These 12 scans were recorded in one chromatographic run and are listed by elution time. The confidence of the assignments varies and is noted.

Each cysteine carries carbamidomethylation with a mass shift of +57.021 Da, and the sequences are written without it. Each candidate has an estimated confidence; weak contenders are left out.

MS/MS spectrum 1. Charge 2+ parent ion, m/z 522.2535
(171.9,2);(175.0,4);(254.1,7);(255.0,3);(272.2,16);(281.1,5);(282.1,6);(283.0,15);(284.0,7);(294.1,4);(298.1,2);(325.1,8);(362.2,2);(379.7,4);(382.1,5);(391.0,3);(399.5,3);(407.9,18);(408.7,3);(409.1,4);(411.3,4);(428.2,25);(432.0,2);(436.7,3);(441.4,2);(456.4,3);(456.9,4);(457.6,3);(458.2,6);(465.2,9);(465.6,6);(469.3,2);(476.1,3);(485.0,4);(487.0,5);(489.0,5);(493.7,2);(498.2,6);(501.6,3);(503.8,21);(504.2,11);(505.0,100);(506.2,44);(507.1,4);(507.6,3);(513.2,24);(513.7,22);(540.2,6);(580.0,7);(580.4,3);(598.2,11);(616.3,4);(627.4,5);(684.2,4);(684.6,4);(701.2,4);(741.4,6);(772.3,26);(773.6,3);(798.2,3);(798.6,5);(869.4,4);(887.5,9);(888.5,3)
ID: GGGGGGGSERPR
Confidence: firm, 99%
Bonds covered: 4 of 11; Precursor neutral mass: 1042.492 Da
Peak labels: 175.0 -> y1; 272.2 -> y2; 428.2 -> y3; 465.2 -> y10^2+; 616.3 -> b9; 772.3 -> b10; 869.4 -> b11; 411.3 -> y3-17; 627.4 -> y5-17; 741.4 -> y7-17; 325.1 -> b6-18; 382.1 -> b7-18; 469.3 -> b8-18; 598.2 -> b9-18; 513.2 -> precursor-18^2+

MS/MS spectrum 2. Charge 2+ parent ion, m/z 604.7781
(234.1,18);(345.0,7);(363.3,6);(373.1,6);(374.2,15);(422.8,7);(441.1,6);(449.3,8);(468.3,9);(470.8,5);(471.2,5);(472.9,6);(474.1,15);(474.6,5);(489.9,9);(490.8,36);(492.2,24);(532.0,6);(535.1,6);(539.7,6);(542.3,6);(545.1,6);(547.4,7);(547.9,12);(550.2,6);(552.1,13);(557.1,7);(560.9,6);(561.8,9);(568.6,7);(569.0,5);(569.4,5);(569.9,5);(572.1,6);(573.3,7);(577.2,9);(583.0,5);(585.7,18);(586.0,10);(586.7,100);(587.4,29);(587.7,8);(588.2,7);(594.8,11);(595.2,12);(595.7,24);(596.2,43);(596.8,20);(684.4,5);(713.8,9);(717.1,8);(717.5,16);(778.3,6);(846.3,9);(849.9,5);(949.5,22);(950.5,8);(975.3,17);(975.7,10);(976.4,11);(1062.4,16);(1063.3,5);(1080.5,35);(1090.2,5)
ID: KMNEVDEESK
Confidence: firm, 99%
Bonds covered: 7 of 9; Precursor neutral mass: 1207.542 Da
Peak labels: 234.1 -> y2; 363.3 -> y3; 492.2 -> y4; 949.5 -> y8; 1080.5 -> y9; 374.2 -> b3; 717.5 -> b6; 846.3 -> b7; 975.3 -> b8; 1062.4 -> b9; 596.2 -> precursor-18^2+; 950.5 -> y8 iso1; 1063.3 -> b9 iso1

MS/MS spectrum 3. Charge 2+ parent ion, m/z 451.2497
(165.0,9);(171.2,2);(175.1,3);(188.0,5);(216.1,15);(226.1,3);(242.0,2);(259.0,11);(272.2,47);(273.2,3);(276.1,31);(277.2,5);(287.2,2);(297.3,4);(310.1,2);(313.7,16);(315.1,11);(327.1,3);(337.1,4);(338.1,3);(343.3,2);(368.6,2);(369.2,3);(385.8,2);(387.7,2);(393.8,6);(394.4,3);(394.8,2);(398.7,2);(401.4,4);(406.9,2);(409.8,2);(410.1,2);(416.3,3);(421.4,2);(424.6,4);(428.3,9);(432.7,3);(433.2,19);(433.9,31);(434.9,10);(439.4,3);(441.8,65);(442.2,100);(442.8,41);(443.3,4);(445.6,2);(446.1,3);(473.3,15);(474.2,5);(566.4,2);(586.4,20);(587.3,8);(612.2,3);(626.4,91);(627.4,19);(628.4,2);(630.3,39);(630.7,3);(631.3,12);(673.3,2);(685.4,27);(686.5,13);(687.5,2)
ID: FQPKEPR
Confidence: fair, 80%
Precursor neutral mass: 900.485 Da
Peak labels: 175.1 -> y1; 272.2 -> y2; 626.4 -> y5; 313.7 -> y5^2+; 276.1 -> b2; 630.3 -> b5; 259.0 -> b2-17; 612.2 -> b5-18; 473.3 -> a4; 442.2 -> precursor-18^2+; 627.4 -> y5 iso1

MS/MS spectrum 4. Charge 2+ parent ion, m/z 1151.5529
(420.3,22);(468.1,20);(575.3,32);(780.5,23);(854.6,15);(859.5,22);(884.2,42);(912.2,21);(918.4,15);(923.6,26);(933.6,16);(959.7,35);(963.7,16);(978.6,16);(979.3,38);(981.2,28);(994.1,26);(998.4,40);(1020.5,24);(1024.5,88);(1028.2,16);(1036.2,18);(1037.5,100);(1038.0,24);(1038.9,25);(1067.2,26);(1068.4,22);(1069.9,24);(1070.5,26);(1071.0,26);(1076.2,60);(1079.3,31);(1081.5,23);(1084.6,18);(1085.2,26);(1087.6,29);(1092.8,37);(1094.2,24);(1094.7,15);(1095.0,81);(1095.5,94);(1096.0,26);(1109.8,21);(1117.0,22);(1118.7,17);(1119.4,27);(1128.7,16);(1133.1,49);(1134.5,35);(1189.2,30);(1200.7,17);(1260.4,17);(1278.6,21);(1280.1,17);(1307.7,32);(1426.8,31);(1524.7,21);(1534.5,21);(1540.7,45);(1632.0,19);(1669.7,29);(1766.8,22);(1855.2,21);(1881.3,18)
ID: FTSSNPKSEQTAPEQHIGESK
Confidence: good, 90%
Bonds covered: 5 of 20; Precursor neutral mass: 2301.091 Da
Peak labels: 420.3 -> y4; 1024.5 -> y9; 1095.5 -> y10; 1540.7 -> y14; 978.6 -> b9; 1278.6 -> b12; 780.5 -> y7-18

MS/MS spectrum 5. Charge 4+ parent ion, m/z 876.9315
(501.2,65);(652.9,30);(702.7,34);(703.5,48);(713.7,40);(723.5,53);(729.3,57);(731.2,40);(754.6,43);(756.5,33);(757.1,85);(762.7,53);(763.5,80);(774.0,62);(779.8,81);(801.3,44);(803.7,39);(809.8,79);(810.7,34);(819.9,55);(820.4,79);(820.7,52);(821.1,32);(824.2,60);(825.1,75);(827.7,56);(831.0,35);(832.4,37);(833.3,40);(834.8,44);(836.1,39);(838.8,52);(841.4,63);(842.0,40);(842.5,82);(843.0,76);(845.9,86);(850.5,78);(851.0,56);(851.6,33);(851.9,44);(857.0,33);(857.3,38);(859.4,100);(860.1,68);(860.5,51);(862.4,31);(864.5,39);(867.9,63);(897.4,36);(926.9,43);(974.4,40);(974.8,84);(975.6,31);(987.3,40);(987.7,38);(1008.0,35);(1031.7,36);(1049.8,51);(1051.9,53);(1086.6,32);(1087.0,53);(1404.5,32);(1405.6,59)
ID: TGAEKEISQNEKELGEASAKPSEQEYVAPEQK
Confidence: good, 90%
Bonds covered: 5 of 31; Precursor neutral mass: 3503.697 Da
Peak labels: 501.2 -> y4; 1404.5 -> y12; 974.8 -> y18^2+; 729.3 -> b7; 987.3 -> b19^2+

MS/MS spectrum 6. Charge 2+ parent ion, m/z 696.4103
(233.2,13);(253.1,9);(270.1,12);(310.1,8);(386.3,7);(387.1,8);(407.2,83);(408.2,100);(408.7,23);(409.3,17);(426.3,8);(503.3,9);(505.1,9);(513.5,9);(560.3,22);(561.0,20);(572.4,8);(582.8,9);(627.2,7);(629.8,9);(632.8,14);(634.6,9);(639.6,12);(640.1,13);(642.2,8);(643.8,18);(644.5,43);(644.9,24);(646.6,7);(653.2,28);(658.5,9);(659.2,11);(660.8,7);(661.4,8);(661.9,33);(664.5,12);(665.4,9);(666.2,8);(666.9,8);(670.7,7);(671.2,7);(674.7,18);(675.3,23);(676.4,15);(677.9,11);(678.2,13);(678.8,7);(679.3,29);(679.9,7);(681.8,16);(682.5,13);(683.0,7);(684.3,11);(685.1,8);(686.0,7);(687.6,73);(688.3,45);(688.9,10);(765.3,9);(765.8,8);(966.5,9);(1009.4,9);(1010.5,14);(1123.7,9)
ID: IRLPSNVVSPPGR
Confidence: good, 90%
Bonds covered: 4 of 12; Precursor neutral mass: 1390.806 Da
Peak labels: 426.3 -> y4; 1009.4 -> y10; 640.1 -> y12^2+; 270.1 -> b2; 966.5 -> b9; 408.2 -> y4-18; 253.1 -> b2-17; 687.6 -> precursor-18^2+

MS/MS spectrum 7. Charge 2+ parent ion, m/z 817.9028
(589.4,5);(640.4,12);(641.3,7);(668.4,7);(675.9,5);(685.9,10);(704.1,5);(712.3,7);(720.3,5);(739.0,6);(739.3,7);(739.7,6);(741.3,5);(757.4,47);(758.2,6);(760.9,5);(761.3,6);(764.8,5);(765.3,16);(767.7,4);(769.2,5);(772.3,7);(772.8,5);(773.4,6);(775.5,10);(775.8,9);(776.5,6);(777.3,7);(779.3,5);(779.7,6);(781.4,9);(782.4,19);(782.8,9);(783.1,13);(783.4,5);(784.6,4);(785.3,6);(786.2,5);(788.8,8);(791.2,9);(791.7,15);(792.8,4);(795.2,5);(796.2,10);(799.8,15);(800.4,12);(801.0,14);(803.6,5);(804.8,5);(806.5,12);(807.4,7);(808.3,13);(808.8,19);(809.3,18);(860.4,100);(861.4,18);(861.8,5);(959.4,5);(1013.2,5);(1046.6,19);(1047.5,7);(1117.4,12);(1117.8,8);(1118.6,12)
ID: AMESVASVPSADLTEK
Confidence: good, 90%
Bonds covered: 4 of 15; Precursor neutral mass: 1633.791 Da
Peak labels: 860.4 -> y8; 1046.6 -> y10; 1117.4 -> y11; 782.4 -> y15^2+; 589.4 -> b6; 775.5 -> b8; 757.4 -> b8-18; 808.8 -> precursor-18^2+; 861.4 -> y8 iso1; 1047.5 -> y10 iso1

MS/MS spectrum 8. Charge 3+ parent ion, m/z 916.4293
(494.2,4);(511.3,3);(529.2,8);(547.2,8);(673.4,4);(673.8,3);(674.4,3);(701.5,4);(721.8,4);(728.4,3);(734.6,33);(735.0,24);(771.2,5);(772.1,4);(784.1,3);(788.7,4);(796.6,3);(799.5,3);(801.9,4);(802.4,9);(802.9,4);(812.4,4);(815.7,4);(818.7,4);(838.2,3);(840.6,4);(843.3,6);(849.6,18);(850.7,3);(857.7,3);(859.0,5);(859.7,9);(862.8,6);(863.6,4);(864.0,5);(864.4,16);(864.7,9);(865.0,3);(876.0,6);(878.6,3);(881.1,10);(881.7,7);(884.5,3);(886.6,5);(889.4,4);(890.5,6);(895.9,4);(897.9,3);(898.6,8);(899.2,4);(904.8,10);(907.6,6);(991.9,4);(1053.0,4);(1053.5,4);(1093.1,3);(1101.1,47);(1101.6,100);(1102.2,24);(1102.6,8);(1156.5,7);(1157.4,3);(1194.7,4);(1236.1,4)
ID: SDTGGEPPEFGAAADGDADRNMILGKR
Confidence: good, 90%
Bonds covered: 3 of 26; Precursor neutral mass: 2746.266 Da
Peak labels: 802.4 -> y15^2+; 1101.1 -> y21^2+; 734.6 -> y21^3+; 547.2 -> b6; 881.1 -> b19^2+; 529.2 -> b6-18 or y15-18^3+

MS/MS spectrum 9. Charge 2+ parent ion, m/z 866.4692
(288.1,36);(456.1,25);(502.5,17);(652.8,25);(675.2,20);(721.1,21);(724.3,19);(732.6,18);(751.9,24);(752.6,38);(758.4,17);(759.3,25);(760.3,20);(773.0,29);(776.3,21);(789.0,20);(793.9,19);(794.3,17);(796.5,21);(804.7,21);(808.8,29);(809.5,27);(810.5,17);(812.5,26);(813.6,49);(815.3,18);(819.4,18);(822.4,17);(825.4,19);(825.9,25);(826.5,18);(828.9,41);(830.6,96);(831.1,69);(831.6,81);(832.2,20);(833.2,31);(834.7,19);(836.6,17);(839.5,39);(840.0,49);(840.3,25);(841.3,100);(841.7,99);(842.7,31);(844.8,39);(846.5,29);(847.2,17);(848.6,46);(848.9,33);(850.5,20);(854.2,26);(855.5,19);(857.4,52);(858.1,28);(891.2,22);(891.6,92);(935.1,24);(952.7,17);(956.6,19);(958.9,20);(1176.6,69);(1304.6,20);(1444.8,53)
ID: TLVNKGYDPEVIDIR
Confidence: good, 90%
Bonds covered: 5 of 14; Precursor neutral mass: 1730.924 Da
Peak labels: 288.1 -> y2; 841.3 -> y7; 956.6 -> y8; 1176.6 -> y10; 1304.6 -> y11; 776.3 -> b7; 891.6 -> b8; 1444.8 -> b13; 758.4 -> b7-18; 759.3 -> b7-17 or y13^2+; 857.4 -> precursor-18^2+

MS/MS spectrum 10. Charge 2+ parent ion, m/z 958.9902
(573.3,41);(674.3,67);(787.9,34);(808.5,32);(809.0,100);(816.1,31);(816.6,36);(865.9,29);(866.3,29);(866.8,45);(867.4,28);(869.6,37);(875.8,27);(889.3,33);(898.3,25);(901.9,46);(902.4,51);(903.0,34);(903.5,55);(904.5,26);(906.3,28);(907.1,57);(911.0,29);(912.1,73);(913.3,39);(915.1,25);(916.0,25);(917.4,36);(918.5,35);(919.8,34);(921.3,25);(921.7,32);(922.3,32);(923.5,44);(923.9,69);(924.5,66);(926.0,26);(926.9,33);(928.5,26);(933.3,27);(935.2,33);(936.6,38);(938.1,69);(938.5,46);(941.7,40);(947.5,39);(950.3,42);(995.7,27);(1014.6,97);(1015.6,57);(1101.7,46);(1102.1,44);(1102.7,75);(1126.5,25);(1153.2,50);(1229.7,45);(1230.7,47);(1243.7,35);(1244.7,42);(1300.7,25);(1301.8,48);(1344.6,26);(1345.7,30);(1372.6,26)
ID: SVDPFAAQSPSGVTPTTVR
Confidence: firm, 99%
Bonds covered: 9 of 18; Precursor neutral mass: 1915.966 Da
Peak labels: 573.3 -> y5; 674.3 -> y6; 917.4 -> y9; 1014.6 -> y10; 1101.7 -> y11; 1229.7 -> y12; 1300.7 -> y13; 808.5 -> y16^2+; 865.9 -> y17^2+; 816.6 -> b8; 903.5 -> b9; 1243.7 -> b13; 1344.6 -> b14; 1126.5 -> b12-18; 950.3 -> precursor-18^2+; 904.5 -> b9 iso1; 1015.6 -> y10 iso1

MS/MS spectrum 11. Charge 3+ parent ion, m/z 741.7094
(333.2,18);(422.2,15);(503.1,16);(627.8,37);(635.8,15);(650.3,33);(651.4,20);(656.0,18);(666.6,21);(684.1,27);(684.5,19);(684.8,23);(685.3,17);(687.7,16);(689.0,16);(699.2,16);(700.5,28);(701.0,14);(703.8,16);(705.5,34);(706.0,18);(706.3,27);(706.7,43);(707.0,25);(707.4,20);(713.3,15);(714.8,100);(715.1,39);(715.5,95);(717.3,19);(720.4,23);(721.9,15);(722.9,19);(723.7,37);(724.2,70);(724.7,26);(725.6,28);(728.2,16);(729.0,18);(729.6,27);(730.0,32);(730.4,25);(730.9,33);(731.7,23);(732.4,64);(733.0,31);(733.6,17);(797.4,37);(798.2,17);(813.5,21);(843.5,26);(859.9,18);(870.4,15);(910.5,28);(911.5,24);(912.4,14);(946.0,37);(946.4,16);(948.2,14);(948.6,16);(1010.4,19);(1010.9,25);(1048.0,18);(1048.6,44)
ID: KAEAQGAEFVSFDPVKGEWK
Confidence: good, 90%
Bonds covered: 4 of 19; Precursor neutral mass: 2222.106 Da
Peak labels: 333.2 -> y2; 843.5 -> y7; 948.2 -> y17^2+; 1048.0 -> y19^2+; 946.0 -> b18^2+

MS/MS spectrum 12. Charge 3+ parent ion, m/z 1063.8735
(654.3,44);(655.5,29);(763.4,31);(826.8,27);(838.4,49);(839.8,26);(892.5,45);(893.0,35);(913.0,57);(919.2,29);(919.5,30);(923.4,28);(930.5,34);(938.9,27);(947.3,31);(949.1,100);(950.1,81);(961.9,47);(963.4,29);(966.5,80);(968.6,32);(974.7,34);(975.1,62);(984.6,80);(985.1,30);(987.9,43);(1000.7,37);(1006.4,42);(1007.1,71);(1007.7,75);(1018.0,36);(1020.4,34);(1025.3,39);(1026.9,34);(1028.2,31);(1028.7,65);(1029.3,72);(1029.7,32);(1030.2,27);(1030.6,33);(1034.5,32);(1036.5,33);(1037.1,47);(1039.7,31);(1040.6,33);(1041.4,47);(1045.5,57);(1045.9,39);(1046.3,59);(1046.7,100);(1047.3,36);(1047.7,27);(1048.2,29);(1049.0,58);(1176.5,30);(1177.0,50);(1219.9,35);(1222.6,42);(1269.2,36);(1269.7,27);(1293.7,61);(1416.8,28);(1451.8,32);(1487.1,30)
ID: TNIVSPFAMHQQQVAMLAQQQALYMAAAK
Confidence: good, 90%
Bonds covered: 9 of 28; Precursor neutral mass: 3188.599 Da
Peak labels: 654.3 -> y6; 838.4 -> y8; 966.5 -> y9; 1222.6 -> y11; 1293.7 -> y12; 1046.7 -> y19^2+; 826.8 -> b15^2+; 949.1 -> b17^2+; 984.6 -> b18^2+; 1049.0 -> b19^2+; 1176.5 -> b21^2+; 1487.1 -> b27^2+; 892.5 -> b16^2+ or y24^3+

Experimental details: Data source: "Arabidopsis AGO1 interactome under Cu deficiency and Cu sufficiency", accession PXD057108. The material is from Arabidopsis thaliana. The study searches for proteins interacting with ARGONAUTE 1 (AGO1) in Arabidopsis seedlings grown under copper deficiency or copper sufficiency. Twin-Strep-tagged AGO1 complexes from independent transgenic lines were affinity purified and identified by tandem MS, with a TST-GFP line as a control for nonspecific binding. Recorded for this sample: strain: Col-0; material: seedlings; time: 12 days growth; extract: Strep-Tactin affinity purification of TST-AGO1 complexes. Enzymatic digestion was performed using trypsin. MS/MS on Orbitrap Fusion, fragmentation by CID. Expect fragment mass errors of up to 0.5 m/z.